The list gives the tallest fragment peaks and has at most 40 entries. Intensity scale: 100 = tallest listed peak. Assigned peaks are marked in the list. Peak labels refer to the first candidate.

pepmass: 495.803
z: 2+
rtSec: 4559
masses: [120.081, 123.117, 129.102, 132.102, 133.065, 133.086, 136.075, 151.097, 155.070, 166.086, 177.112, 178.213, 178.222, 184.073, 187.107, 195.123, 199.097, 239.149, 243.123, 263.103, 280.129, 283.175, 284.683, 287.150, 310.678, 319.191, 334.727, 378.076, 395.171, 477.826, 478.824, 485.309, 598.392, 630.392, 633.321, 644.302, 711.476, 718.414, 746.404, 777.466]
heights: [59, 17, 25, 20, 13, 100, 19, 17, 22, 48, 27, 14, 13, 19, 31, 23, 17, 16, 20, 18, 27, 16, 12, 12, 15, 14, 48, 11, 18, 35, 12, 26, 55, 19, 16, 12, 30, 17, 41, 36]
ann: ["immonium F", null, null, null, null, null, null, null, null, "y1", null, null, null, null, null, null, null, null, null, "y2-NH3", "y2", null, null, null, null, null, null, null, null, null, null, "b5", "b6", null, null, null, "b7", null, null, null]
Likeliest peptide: KAVSVLLNF (99%)
Mods: none
Chemical formula: C47H79N11O12
Monoisotopic mass: 989.5910 Da
Matched intensity: 26%
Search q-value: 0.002

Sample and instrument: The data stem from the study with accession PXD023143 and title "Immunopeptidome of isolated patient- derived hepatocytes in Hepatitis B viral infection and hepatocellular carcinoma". Source organism: Homo sapiens. Recorded for this sample: extract: HLA-I bound peptides (immunoprecipitation). The peptides went into the measurement without being digested by a protease. Which instrument and fragmentation? Orbitrap Fusion Lumos and HCD.